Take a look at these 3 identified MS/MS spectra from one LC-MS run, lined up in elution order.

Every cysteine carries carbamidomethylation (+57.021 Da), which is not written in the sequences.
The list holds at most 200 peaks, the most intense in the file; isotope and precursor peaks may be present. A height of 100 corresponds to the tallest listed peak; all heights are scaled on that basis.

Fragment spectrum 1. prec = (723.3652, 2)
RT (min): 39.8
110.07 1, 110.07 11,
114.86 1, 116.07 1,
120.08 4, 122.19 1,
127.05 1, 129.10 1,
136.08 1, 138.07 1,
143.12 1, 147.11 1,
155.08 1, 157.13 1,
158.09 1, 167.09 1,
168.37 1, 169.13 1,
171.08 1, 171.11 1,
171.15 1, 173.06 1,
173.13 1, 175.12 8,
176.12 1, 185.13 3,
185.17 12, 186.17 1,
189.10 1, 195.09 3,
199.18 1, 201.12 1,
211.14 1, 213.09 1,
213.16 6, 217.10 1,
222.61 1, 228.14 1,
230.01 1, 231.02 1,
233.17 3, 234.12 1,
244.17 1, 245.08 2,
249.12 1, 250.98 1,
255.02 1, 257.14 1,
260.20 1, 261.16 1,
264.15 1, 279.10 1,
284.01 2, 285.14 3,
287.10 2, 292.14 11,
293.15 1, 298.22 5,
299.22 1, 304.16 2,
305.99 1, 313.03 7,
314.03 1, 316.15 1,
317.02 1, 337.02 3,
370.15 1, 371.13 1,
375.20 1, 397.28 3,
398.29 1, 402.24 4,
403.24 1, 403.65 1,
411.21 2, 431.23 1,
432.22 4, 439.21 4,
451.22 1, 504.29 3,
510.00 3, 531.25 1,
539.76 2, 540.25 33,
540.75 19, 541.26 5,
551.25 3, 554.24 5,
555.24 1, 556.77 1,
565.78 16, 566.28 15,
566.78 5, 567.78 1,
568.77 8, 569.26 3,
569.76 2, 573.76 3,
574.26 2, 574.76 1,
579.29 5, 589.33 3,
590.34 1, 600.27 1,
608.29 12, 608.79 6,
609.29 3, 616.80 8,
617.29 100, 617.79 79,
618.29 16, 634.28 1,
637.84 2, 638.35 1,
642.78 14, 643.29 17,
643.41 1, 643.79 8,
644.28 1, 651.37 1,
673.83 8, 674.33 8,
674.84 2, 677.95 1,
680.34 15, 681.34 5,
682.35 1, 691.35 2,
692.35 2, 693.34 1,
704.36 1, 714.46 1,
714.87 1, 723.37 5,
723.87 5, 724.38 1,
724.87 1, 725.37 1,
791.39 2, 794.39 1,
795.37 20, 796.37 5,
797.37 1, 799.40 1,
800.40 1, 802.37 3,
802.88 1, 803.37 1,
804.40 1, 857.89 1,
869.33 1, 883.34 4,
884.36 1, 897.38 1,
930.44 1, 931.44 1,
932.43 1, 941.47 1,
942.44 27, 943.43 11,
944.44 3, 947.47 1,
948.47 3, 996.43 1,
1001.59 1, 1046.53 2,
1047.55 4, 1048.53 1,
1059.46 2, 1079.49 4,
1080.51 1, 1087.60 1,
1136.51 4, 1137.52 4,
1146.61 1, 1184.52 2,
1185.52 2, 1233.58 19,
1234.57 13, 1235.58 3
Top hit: VLPGHFN[Deamidated]TFGAER
Estimated confidence: confident
Other candidates: nothing close
Formula: C66H96N18O19
Backbone bonds with an ion: 12 of 12
Protein: Acyl-coenzyme A thioesterase MBLAC2 (MBLAC2, Q68D91)
Explained peaks:
m/z 175.12: y1
m/z 304.16: y2
m/z 375.20: y3
m/z 432.22: y4
m/z 579.29: y5
m/z 680.34: y6
m/z 795.37: y7
m/z 942.44: y8
m/z 1079.49: y9
m/z 540.25: y9++
m/z 1136.51: y10
m/z 568.77: y10++
m/z 1233.58: y11
m/z 617.29: y11++
m/z 673.83: y12++
m/z 213.16: b2
m/z 504.29: b5
m/z 651.37: b6
m/z 158.09: y1-NH3
m/z 531.25: y9-H2O++
m/z 608.29: y11-H2O++
m/z 185.17: a2
m/z 723.37: precursor++
m/z 155.08: PG internal
m/z 167.09: GH-CO internal
m/z 195.09: GH internal
m/z 211.14: LP internal
m/z 249.12: TF internal
m/z 257.14: HF-CO internal
m/z 285.14: HF internal
m/z 292.14: PGH internal
m/z 439.21: PGHF internal
m/z 554.24: PGHFN[Deamidated] internal
m/z 110.07: H immonium
m/z 120.08: F immonium
m/z 176.12: y1 isotope
m/z 186.17: a2 isotope
m/z 293.15: PGH internal isotope
m/z 540.75: y9++ isotope
m/z 541.26: y9++ 2nd isotope
m/z 555.24: PGHFN[Deamidated] internal isotope
m/z 569.26: y10++ isotope
m/z 569.76: y10++ 2nd isotope
m/z 608.79: y11-H2O++ isotope
m/z 609.29: y11-H2O++ 2nd isotope
m/z 617.79: y11++ isotope
m/z 618.29: y11++ 2nd isotope
m/z 674.33: y12++ isotope
m/z 681.34: y6 isotope
m/z 682.35: y6 2nd isotope
m/z 723.87: precursor++ isotope
m/z 724.38: precursor++ 2nd isotope
m/z 796.37: y7 isotope
m/z 943.43: y8 isotope
m/z 944.44: y8 2nd isotope
m/z 1137.52: y10 isotope
m/z 1234.57: y11 isotope
m/z 1235.58: y11 2nd isotope

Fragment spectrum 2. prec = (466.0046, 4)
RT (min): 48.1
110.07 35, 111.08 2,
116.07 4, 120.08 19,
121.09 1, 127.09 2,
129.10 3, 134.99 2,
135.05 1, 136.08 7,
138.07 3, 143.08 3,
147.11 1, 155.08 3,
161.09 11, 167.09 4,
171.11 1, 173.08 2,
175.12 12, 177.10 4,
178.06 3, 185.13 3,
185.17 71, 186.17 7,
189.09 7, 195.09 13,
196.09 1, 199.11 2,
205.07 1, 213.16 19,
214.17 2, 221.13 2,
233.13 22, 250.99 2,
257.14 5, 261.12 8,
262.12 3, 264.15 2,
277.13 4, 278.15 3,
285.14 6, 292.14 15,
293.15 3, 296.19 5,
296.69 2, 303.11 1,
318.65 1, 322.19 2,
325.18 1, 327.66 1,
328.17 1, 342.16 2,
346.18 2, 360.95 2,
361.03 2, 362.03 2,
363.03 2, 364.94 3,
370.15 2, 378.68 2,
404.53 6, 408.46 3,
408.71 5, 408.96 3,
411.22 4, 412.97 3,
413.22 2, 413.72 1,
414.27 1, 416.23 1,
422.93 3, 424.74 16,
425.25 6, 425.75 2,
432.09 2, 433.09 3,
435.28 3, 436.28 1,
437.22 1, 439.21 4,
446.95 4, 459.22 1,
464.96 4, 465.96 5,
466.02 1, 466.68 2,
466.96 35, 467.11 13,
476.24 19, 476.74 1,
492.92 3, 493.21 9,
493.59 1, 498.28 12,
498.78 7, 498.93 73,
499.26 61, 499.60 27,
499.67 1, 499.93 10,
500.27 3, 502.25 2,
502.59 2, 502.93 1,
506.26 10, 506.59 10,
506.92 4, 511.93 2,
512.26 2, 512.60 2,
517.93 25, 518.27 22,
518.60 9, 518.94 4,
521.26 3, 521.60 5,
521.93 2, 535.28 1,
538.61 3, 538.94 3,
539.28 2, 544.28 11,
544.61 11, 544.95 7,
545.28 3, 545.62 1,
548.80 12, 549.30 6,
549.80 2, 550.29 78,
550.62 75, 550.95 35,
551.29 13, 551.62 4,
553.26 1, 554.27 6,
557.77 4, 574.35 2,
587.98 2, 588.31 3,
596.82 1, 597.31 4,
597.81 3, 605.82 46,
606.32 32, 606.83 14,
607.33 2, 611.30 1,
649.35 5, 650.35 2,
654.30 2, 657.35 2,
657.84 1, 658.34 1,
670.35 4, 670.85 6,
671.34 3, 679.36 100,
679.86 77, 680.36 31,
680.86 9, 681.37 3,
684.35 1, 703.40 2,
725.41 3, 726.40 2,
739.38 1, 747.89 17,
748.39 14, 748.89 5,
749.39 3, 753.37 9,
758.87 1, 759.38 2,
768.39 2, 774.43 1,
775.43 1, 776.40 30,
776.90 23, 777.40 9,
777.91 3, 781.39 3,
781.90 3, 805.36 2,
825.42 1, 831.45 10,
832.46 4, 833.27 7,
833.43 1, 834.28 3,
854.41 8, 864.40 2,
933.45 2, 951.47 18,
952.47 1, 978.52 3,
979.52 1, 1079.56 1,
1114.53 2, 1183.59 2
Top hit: VLPGHFNTFGAERLFR
Estimated confidence: confident
Other candidates: nothing close
Formula: C87H129N25O21
Backbone bonds with an ion: 13 of 15
Protein: Acyl-coenzyme A thioesterase MBLAC2 (MBLAC2, Q68D91)
Explained peaks:
m/z 175.12: y1
m/z 322.19: y2
m/z 435.28: y3
m/z 296.19: y4++
m/z 424.74: y7++
m/z 498.28: y8++
m/z 548.80: y9++
m/z 605.82: y10++
m/z 679.36: y11++
m/z 747.89: y12++
m/z 498.93: y12+++
m/z 776.40: y13++
m/z 517.93: y13+++
m/z 550.29: y14+++
m/z 412.97: y14++++
m/z 587.98: y15+++
m/z 213.16: b2
m/z 574.35: y4-NH3
m/z 703.40: y5-NH3
m/z 774.43: y6-NH3
m/z 831.45: y7-NH3
m/z 416.23: y7-NH3++
m/z 978.52: y8-NH3
m/z 596.82: y10-H2O++
m/z 597.31: y10-NH3++
m/z 670.35: y11-H2O++
m/z 670.85: y11-NH3++
m/z 739.38: y12-NH3++
m/z 185.17: a2
m/z 127.09: PG-CO internal
m/z 155.08: PG internal
m/z 167.09: GH-CO internal
m/z 195.09: GH internal
m/z 257.14: HF-CO internal
m/z 262.12: FN internal
m/z 285.14: HF internal
m/z 292.14: PGH internal
m/z 342.16: GHF internal
m/z 439.21: PGHF internal
m/z 553.26: PGHFN internal
m/z 654.30: PGHFNT internal
m/z 110.07: H immonium
m/z 120.08: F immonium
m/z 111.08: H immonium isotope
m/z 121.09: F immonium isotope
m/z 186.17: a2 isotope
m/z 196.09: GH internal isotope
m/z 214.17: b2 isotope
m/z 293.15: PGH internal isotope
m/z 296.69: y4++ isotope
m/z 413.22: y14++++ isotope
m/z 425.25: y7++ isotope
m/z 425.75: y7++ 2nd isotope
m/z 436.28: y3 isotope
m/z 498.78: y8++ isotope
m/z 499.26: y12+++ isotope
m/z 499.60: y12+++ 2nd isotope
m/z 499.93: y12+++ 3rd isotope
m/z 518.27: y13+++ isotope
m/z 518.60: y13+++ 2nd isotope
m/z 518.94: y13+++ 3rd isotope
m/z 549.30: y9++ isotope
m/z 549.80: y9++ 2nd isotope
m/z 550.62: y14+++ isotope
m/z 550.95: y14+++ 2nd isotope
m/z 551.29: y14+++ 3rd isotope
m/z 597.81: y10-NH3++ isotope
m/z 606.32: y10++ isotope
m/z 606.83: y10++ 2nd isotope
m/z 607.33: y10++ 3rd isotope
m/z 679.86: y11++ isotope
m/z 680.36: y11++ 2nd isotope
m/z 680.86: y11++ 3rd isotope
m/z 748.39: y12++ isotope
m/z 748.89: y12++ 2nd isotope
m/z 749.39: y12++ 3rd isotope
m/z 775.43: y6-NH3 isotope
m/z 776.90: y13++ isotope
m/z 777.40: y13++ 2nd isotope
m/z 832.46: y7-NH3 isotope
m/z 979.52: y8-NH3 isotope

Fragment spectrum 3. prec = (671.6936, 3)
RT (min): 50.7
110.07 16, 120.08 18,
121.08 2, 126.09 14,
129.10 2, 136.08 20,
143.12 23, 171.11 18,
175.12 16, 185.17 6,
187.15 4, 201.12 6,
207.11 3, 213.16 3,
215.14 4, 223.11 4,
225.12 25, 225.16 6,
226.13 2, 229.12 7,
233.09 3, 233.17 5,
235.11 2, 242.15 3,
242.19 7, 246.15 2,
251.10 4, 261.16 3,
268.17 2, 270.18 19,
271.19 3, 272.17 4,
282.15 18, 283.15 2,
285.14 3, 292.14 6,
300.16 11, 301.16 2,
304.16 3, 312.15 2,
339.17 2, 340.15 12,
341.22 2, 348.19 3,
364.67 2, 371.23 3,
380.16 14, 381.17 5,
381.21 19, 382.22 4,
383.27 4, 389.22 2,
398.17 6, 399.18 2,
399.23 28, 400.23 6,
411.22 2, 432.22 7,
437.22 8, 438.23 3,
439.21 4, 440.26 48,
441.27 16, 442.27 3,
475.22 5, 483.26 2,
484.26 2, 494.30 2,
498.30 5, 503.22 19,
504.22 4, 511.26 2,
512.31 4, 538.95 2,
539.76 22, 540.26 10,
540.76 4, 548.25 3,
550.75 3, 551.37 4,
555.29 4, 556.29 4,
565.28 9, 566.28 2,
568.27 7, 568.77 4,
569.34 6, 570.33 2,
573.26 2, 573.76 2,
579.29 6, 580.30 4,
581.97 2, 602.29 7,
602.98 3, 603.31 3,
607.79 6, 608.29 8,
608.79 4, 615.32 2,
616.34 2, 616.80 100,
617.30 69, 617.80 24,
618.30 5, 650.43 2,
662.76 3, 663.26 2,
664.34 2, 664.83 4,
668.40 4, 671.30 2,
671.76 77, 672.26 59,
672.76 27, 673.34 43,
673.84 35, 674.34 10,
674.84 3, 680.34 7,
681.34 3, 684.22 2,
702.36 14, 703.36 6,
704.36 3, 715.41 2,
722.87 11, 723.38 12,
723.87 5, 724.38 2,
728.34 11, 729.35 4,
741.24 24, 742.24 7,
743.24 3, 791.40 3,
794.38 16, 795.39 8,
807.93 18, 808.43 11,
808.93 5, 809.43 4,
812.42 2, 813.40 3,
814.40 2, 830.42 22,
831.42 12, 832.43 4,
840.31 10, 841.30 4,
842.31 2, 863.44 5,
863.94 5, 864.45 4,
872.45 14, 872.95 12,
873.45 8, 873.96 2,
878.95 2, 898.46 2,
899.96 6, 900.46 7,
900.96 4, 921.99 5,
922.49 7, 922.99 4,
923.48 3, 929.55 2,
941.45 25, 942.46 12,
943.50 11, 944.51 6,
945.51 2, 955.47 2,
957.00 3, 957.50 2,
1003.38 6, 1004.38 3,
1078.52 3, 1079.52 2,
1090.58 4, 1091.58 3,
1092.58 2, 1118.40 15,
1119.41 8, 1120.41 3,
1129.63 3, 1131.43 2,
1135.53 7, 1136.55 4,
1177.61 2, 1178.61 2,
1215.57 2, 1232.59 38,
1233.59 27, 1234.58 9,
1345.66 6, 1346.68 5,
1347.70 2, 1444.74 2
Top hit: GLVEK[Acetyl]VLPGHFNTFGAER
Estimated confidence: confident
Other candidates: nothing close
Formula: C92H141N25O26
Backbone bonds with an ion: 15 of 17
Protein: Acyl-coenzyme A thioesterase MBLAC2 (MBLAC2, Q68D91)
Explained peaks:
m/z 175.12: y1
m/z 304.16: y2
m/z 432.22: y4
m/z 579.29: y5
m/z 680.34: y6
m/z 794.38: y7
m/z 941.45: y8
m/z 1078.52: y9
m/z 539.76: y9++
m/z 1135.53: y10
m/z 568.27: y10++
m/z 1232.59: y11
m/z 616.80: y11++
m/z 1345.66: y12
m/z 673.34: y12++
m/z 1444.74: y13
m/z 722.87: y13++
m/z 807.93: y14++
m/z 872.45: y15++
m/z 581.97: y15+++
m/z 921.99: y16++
m/z 171.11: b2
m/z 270.18: b3
m/z 399.23: b4
m/z 569.34: b5
m/z 668.40: b6
m/z 1215.57: y11-NH3
m/z 607.79: y11-H2O++
m/z 608.29: y11-NH3++
m/z 664.34: y12-H2O++
m/z 664.83: y12-NH3++
m/z 863.44: y15-H2O++
m/z 381.21: b4-H2O
m/z 143.12: a2
m/z 242.19: a3
m/z 371.23: a4
m/z 185.17: LV-CO internal
m/z 201.12: VE-CO internal
m/z 213.16: LV internal
m/z 229.12: VE internal
m/z 268.17: LPG internal
m/z 282.15: EK[Acetyl]-H2O internal
m/z 285.14: HF internal
m/z 292.14: PGH internal
m/z 300.16: EK[Acetyl] internal
m/z 383.27: K[Acetyl]VL internal
m/z 399.18: HFN internal
m/z 439.21: PGHF internal
m/z 498.30: VEK[Acetyl]V internal
m/z 512.31: LVEK[Acetyl] internal
m/z 110.07: H immonium
m/z 120.08: F immonium
m/z 126.09: K(ac)-NH3 immonium
m/z 121.08: F immonium isotope
m/z 271.19: b3 isotope
m/z 283.15: EK[Acetyl]-H2O internal isotope
m/z 301.16: EK[Acetyl] internal isotope
m/z 382.22: b4-H2O isotope
m/z 400.23: b4 isotope
m/z 540.26: y9++ isotope
m/z 540.76: y9++ 2nd isotope
m/z 568.77: y10++ isotope
m/z 580.30: y5 isotope
m/z 608.79: y11-NH3++ isotope
m/z 617.30: y11++ isotope
m/z 617.80: y11++ 2nd isotope
m/z 618.30: y11++ 3rd isotope
m/z 673.84: y12++ isotope
m/z 674.34: y12++ 2nd isotope
m/z 674.84: y12++ 3rd isotope
m/z 681.34: y6 isotope
m/z 723.38: y13++ isotope
m/z 723.87: y13++ 2nd isotope
m/z 724.38: y13++ 3rd isotope
m/z 795.39: y7 isotope
m/z 808.43: y14++ isotope
m/z 808.93: y14++ 2nd isotope
m/z 809.43: y14++ 3rd isotope
m/z 863.94: y15-H2O++ isotope
m/z 864.45: y15-H2O++ 2nd isotope
m/z 872.95: y15++ isotope
m/z 873.45: y15++ 2nd isotope
m/z 873.96: y15++ 3rd isotope
m/z 922.49: y16++ isotope
m/z 922.99: y16++ 2nd isotope
m/z 942.46: y8 isotope
m/z 1079.52: y9 isotope
m/z 1233.59: y11 isotope
m/z 1234.58: y11 2nd isotope

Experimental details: Sampled organism(s): Homo sapiens. Digestion: trypsin. Fragmentation | HCD.